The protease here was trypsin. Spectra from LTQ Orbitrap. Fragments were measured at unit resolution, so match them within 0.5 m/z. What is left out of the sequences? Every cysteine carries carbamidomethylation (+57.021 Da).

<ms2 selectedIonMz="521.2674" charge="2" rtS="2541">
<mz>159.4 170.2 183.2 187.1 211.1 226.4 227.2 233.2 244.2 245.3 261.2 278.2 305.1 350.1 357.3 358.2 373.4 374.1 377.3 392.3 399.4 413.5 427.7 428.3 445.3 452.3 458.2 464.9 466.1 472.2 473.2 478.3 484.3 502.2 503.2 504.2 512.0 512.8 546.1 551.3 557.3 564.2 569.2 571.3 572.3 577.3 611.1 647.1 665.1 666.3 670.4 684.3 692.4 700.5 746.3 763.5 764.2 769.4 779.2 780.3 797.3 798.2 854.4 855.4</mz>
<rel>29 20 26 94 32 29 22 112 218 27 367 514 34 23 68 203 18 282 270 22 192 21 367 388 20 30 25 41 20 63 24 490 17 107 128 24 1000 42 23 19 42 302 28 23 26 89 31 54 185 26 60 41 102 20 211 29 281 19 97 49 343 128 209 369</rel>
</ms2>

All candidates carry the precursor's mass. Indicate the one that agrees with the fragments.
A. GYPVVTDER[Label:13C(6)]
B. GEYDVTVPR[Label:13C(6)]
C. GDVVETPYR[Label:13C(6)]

B fits best.

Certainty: confident
Matched peaks: 187.1 = b2+; 278.2 = y2+; 350.1 = b3+; 377.3 = y3+; 428.3 = y7++; 478.3 = y4+; 512.0 = precursor-H2O++; 546.1 = b5-H2O+; 564.2 = b5+; 577.3 = y5+; 665.1 = b6+; 666.3 = b6+ isotope; 692.4 = y6+; 746.3 = b7-H2O+; 764.2 = b7+; 855.4 = y7+